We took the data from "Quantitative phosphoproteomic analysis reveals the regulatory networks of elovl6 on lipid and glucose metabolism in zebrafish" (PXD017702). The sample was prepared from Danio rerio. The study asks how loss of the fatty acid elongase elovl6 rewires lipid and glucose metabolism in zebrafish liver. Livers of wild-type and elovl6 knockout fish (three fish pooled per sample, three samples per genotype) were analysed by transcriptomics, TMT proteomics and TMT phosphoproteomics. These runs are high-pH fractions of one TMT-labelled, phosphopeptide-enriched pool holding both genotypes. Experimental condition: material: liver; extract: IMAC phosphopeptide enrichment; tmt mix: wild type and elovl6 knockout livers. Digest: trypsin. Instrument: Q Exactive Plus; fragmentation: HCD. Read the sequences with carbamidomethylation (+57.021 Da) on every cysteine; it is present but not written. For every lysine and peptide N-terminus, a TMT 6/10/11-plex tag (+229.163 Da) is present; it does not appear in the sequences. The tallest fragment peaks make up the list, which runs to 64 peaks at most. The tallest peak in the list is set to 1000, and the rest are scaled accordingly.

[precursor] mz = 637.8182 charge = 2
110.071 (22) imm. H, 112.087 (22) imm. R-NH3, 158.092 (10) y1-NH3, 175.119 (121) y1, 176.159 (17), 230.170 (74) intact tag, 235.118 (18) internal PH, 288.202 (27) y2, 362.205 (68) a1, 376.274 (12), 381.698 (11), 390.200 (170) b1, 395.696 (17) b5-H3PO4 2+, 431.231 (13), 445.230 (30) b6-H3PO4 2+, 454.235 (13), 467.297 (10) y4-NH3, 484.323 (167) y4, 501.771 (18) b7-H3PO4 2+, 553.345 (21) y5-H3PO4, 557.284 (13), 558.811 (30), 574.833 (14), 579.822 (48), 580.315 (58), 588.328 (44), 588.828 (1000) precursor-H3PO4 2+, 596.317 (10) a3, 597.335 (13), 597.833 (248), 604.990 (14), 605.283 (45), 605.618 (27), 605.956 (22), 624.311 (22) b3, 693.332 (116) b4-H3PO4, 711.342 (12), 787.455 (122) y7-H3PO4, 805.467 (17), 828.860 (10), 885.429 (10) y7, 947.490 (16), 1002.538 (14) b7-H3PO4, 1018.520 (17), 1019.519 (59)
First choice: CPHS[Phospho]PVLR (very high, 99%)
PTMs: phosphorylation on S4; Formula: C49[13C]4H89N15[15N]O16PS; Monoisotopic mass: 1273.6205 Da; Precursor error: +1.0 ppm; Bond coverage: 5 of 7; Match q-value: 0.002; Source protein: Glucocorticoid induced 1a (glcci1a, A1L1Q3); Residues: 131-138; Taxon: Danio rerio; Precursor neutral mass: 1273.622 Da; Order not shown by the fragments: P2-H3, P5-V6